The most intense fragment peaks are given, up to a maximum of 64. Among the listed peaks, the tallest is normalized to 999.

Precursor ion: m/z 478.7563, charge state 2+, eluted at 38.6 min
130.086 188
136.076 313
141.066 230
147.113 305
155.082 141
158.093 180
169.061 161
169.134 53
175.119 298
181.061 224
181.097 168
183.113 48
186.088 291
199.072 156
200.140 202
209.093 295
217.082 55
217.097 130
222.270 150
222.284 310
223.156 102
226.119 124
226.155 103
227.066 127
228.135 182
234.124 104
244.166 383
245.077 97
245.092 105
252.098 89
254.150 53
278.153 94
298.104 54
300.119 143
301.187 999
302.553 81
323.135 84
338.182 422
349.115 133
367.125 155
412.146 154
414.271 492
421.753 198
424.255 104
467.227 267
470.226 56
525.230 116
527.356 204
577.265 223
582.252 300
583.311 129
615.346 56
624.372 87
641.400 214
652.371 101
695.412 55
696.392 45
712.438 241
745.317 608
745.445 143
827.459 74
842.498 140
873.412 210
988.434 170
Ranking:
1. EDANIIGPK [99%]
Calculated mass: 955.4975 Da
Share of listed intensity explained: 33%
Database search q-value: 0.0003
Neutral mass: 955.498 Da
What each peak is:
y1-NH3	130.086
y1	147.113
a2	217.082
y2-H2O	226.155
b2-H2O	227.066
y2	244.166
b2	245.077
b3-H2O	298.104
y3	301.187
b4-H2O	412.146
y4	414.271
b5-H2O	525.230
y5	527.356
y6-NH3	624.372
y6	641.400
y7-NH3	695.412
y7	712.438
y8	827.459
Further peaks fit a co-eluting peptide: ANFNDKYDEYR/3 at m/z 478.88, with y1 175.119, b2 186.088, y2 338.182, y3 467.227, y4 582.252, y5 745.317, y6 873.412, y7 988.434

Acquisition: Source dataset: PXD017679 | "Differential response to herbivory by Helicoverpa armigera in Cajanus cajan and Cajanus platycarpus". Biological source: Cajanus cajan. The sample: material: leaf. The proteins underwent trypsin digestion. Instrument of acquisition: Q Exactive HF.